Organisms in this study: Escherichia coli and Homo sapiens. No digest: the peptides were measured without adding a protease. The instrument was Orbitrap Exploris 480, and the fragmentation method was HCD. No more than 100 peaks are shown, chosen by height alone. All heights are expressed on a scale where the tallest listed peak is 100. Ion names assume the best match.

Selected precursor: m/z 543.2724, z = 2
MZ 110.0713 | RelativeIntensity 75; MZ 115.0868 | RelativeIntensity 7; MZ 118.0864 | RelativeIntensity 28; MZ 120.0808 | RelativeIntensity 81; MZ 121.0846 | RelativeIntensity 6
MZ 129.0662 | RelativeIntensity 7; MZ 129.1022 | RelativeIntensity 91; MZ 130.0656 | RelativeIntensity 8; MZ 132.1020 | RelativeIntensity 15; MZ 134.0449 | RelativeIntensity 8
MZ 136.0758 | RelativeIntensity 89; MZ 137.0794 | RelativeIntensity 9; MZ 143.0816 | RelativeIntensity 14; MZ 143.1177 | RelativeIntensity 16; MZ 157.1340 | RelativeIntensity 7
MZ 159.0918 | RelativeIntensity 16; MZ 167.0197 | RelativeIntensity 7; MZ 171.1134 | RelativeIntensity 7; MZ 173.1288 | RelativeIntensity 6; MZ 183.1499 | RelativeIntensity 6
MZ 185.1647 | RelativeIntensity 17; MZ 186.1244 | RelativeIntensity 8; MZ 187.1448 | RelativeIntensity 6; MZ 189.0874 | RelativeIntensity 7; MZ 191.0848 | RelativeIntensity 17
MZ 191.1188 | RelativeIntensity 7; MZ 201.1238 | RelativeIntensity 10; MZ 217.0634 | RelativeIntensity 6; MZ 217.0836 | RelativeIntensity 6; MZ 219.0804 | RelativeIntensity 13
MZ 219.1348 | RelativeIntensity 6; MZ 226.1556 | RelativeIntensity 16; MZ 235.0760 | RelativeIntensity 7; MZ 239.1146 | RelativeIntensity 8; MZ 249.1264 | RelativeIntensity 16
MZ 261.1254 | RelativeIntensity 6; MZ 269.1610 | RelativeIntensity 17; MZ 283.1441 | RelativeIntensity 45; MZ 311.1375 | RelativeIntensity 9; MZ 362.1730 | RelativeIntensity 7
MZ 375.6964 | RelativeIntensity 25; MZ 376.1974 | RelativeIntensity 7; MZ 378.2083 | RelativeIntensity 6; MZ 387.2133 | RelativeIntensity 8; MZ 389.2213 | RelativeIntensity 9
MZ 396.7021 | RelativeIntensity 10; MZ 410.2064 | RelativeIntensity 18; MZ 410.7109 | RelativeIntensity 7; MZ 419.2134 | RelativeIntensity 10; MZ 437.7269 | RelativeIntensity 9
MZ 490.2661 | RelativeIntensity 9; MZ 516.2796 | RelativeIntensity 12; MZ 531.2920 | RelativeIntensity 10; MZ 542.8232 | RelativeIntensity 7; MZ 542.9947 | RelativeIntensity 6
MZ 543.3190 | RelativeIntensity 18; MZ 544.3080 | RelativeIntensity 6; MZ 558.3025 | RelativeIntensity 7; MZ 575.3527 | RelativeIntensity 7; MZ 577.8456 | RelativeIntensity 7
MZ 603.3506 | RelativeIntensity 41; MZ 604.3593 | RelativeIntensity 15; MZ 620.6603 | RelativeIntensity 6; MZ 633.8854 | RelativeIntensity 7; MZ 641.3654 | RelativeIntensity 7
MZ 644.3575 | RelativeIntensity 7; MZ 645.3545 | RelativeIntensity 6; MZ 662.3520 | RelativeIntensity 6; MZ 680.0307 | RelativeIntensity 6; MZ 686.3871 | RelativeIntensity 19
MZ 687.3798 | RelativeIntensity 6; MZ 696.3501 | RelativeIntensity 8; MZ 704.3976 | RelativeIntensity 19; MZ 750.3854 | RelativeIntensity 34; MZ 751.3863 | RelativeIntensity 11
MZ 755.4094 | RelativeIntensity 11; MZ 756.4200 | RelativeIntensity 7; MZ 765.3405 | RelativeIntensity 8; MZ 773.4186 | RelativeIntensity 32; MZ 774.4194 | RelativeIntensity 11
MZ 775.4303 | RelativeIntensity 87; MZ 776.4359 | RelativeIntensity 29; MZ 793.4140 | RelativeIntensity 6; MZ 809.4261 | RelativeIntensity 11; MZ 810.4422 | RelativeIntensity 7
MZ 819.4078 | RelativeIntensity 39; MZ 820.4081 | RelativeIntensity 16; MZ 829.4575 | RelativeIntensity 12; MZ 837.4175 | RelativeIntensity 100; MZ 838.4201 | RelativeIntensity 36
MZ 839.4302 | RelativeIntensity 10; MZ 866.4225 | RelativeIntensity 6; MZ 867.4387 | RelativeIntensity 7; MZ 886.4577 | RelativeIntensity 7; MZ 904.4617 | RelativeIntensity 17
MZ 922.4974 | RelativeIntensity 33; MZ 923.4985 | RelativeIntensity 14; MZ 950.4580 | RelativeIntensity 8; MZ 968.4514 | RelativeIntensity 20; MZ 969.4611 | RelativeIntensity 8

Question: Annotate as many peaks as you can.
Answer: y1+ +V 118.0864; y2+ +M 249.1264; b2+ +KP 226.1556; b3+ +Y 389.2213; b4+ +T 490.2661; b5+ +L 603.3506; b6+ +M(ox) 750.3854; b6++ 375.6964; b7+ +S 837.4175; b7++ 419.2134; b8+ +M 968.4514; b6-CH4SO+ 686.3871; b7-CH4SO+ 773.4186; b7-H2O+ 819.4078; b7-H2O++ 410.2064; b8-CH4SO+ 904.4617; a5+ 575.3527; a7+ 809.4261; int PYT 362.1730; Imm-Y 136.0758; Imm-Y isotope 137.0794; b6++ isotope 376.1974; b7-H2O++ isotope 410.7109; b5+ isotope 604.3593; b6+ isotope 751.3863; b7-CH4SO+ isotope 774.4194; b7-H2O+ isotope 820.4081; b7+ isotope 838.4201; b7+ 2nd isotope 839.4302; b8+ isotope 969.4611

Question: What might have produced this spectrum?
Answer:
1. KPYTLM(ox)SMV (high, 99%)

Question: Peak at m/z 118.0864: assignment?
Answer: m/z 118.0864 = y1+; the last residue (V), charge 1+.

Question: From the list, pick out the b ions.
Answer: b2, b3, b4, b5, b6, b7 and b8.

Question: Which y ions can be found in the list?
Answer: y1 and y2.